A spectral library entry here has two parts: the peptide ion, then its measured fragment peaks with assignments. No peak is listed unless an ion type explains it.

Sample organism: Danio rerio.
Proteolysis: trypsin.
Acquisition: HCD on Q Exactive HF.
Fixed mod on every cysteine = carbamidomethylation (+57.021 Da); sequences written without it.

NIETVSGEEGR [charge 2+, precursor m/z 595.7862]
MZ 200.139 INT 100 a2,
MZ 228.133 INT 30 b2,
MZ 232.141 INT 12 y2,
MZ 357.175 INT 13 b3,
MZ 361.182 INT 8 y3,
MZ 440.214 INT 12 b4-H2O,
MZ 547.245 INT 18 y5,
MZ 634.281 INT 57 y6,
MZ 733.353 INT 33 y7,
MZ 834.393 INT 50 y8,
MZ 945.424 INT 11 y9-H2O,
MZ 963.443 INT 95 y9
Confidence in the match: 0.99